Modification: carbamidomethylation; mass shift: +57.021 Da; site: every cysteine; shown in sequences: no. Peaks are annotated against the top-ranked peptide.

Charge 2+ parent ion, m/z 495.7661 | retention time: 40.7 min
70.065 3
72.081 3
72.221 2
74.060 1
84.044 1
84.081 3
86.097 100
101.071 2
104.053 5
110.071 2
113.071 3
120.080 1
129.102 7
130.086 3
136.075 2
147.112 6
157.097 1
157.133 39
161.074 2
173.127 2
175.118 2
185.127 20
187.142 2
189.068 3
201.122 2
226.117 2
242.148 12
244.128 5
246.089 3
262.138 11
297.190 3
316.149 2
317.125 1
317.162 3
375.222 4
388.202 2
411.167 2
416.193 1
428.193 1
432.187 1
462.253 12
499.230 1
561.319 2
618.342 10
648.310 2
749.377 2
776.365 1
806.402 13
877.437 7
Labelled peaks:
147.112 → y1+ +K
262.138 → y2+ +D
375.222 → y3+ +I
462.253 → y4+ +S
561.319 → y5+ +V
618.342 → y6+ +G
749.377 → y7+ +M
806.402 → y8+ +G
877.437 → y9+ +A
185.127 → b2+ +LA
242.148 → b3+ +G
129.102 → y1-H2O+
130.086 → y1-NH3+
244.128 → y2-H2O+
157.133 → a2+
157.097 → int GV
161.074 → int GM-CO
173.127 → int SI-CO
189.068 → int GM
201.122 → int SI
246.089 → int GMG
316.149 → int SID
317.125 → int AGMG
72.081 → immonium V
84.081 → immonium K-NH3
86.097 → immonium L/I
104.053 → immonium M
Candidate peptides:
- LAGMGVSIDK: 0.99
PTMs: none | Calculated monoisotopic mass: 989.5216 Da | Intensity explained: 87% | From protein: Adenosylhomocysteinase (ahcY, A0A0K2G8F8)

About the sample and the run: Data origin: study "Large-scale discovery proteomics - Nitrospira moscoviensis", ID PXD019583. Species of origin: Nitrospira moscoviensis. Sample details: run type: fraction series; strain: M-1; genome: NZ_CP011801.1; material: cells; medium: NOB mineral salts medium with nitrite; setting: membrane bioreactor, steady state; extract: soluble protein fraction, high pH reversed-phase fractionated; fraction: high pH fraction 4. The sample was digested using trypsin. Acquired on Q Exactive.